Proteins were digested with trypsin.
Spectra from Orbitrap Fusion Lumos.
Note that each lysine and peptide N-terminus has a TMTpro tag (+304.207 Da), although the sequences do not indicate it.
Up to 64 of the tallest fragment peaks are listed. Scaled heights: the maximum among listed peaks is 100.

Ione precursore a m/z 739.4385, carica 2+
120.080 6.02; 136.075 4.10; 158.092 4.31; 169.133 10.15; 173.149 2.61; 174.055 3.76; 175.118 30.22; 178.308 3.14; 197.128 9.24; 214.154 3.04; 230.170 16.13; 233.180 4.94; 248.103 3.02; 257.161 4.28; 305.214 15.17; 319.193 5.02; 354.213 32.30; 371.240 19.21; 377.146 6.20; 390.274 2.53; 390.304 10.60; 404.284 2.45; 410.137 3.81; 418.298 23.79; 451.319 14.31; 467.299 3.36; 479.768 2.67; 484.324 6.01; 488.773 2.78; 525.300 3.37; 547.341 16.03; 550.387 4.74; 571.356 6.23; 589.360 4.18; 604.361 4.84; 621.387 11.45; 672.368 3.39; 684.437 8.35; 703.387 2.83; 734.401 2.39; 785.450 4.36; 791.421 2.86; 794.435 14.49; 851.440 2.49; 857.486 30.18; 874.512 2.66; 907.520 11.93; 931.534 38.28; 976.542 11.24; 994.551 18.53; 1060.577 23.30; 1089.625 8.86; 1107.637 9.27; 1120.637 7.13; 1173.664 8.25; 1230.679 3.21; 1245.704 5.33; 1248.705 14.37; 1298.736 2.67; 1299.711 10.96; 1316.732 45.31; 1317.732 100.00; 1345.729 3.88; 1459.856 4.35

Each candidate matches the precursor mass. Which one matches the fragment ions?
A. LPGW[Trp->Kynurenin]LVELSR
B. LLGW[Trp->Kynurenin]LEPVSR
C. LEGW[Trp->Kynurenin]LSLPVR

C; LEGW[Trp->Kynurenin]LSLPVR. Number of matched b and y ions: 3 for A, 3 for B and 15 for C.

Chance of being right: 90%
Fragment matches: y1-NH3+ = 158.092, internal PV-CO = 169.133, y1+ = 175.118, internal PV = 197.128, internal GW[Trp->Kynurenin] = 248.103, y2-NH3+ = 257.161, tag ion = 305.214, y3-NH3+ = 354.213, y3+ = 371.240, internal EGW[Trp->Kynurenin] = 377.146, a1+ = 390.304, b1+ = 418.298, y4-NH3+ = 467.299, y4+ = 484.324, b2+ = 547.341, y5+ = 571.356, b3+ = 604.361, y6+ = 684.437, b4+ = 794.435, y7-NH3+ = 857.486, y7+ = 874.512, b5+ = 907.520, y8+ = 931.534, b6-H2O+ = 976.542, b6+ = 994.551, y9+ = 1060.577, b7-H2O+ = 1089.625, b7+ = 1107.637